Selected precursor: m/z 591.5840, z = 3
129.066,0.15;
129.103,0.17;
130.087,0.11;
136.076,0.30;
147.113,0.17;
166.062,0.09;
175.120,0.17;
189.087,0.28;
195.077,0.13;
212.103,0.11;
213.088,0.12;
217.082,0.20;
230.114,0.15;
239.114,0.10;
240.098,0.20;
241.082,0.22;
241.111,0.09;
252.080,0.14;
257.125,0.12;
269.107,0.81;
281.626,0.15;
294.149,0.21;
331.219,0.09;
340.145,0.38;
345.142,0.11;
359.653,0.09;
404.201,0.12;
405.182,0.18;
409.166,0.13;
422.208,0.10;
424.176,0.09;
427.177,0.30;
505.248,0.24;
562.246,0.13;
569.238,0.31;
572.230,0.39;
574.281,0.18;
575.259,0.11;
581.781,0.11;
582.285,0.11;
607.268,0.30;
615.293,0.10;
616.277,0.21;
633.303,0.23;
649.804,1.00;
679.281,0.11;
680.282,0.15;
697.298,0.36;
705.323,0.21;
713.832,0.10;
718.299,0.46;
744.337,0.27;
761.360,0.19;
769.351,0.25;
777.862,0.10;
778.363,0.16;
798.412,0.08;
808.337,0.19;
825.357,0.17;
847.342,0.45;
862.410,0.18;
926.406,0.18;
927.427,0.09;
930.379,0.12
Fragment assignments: 147.113 is y1 +K, 294.149 is y2 +M[+15.9949], 422.208 is y3 +Q, 569.238 is y4 +M[+15.9949], 697.298 is y5 +Q, 825.357 is y6 +Q, 926.406 is y7 +T, 269.107 is b2 +MH, 340.145 is b3 +A, 427.177 is b4 +S, 718.299 is b6 +YQ, 359.653 is b6^2, 847.342 is b7 +E, 424.176 is b7^2, 129.103 is y1-H2O, 130.087 is y1-NH3, 405.182 is y3-NH3, 505.248 is y4-CH4SO, 633.303 is y5-CH4SO, 680.282 is y5-NH3, 761.360 is y6-CH4SO, 808.337 is y6-NH3, 862.410 is y7-CH4SO, 409.166 is b4-H2O, 572.230 is b5-H2O, 930.379 is b8-H2O, 241.111 is a2, 212.103 is int. TQ-H2O, 230.114 is int. TQ, 257.125 is int. QQ, 136.076 is imm Y
Best candidate: MHASYQETQQM[+15.9949]QM[+15.9949]K (0.99)
PTMs: oxidation on M11 and oxidation on M13; Elemental formula: C71H113N21O26S3; Calculated mass: 1771.7328 Da; Mass error: -1.5 ppm; Matched intensity: 55%; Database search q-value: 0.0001; Precursor neutral mass: 1771.730 Da; Residues the ladder does not order: M1-H2, Y5-Q6

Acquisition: Derived from Mus musculus. Sample details: strain: B16F10; material: cells; genotype: stable expression of TurboID-MFN2; extract: streptavidin pull-down of biotinylated proteins. Proteolysis: trypsin. The instrument was Q Exactive, and the fragmentation method was HCD.